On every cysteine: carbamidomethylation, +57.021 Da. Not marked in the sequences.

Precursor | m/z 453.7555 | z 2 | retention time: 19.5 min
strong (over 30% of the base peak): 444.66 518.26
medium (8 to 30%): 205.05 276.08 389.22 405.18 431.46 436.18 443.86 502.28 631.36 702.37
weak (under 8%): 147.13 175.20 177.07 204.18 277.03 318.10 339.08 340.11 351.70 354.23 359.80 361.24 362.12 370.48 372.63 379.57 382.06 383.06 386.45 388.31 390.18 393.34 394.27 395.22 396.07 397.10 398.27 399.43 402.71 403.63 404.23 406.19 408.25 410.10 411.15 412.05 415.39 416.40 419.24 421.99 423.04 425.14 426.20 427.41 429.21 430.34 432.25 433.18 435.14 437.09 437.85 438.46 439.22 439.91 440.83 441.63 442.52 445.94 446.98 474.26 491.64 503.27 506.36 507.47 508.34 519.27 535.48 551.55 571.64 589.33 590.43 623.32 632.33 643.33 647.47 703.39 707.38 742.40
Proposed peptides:
1. GFAIISNGK - very strong, 99%
Formula: C41H67N11O12; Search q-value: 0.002; Species: Vibrio cholerae; Order taken from the database: G1-F2, G8-K9
Assignments:
318.10	y3
405.18	y4
518.26	y5
631.36	y6
702.37	y7
351.70	y7++
205.05	b2
276.08	b3
389.22	b4
502.28	b5
589.33	b6
703.39	b7
177.07	a2
361.24	a4
444.66	parent-H2O++
390.18	b4 isotope
406.19	y4 isotope
503.27	b5 isotope
519.27	y5 isotope
590.43	b6 isotope
632.33	y6 isotope

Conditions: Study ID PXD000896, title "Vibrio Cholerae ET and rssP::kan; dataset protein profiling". The biological material was derived from Vibrio cholerae. Experimental condition: strain: N16961 (El Tor O1); material: culture supernatant; genotype: rssP::kan (rhombosortase VC1981 insertion mutant); medium: LB broth; fraction: gel segment 10. Peptides were produced with trypsin as the protease. Spectra were acquired on LTQ Orbitrap Velos. Low-resolution MS/MS; allow 0.5 m/z on fragment masses.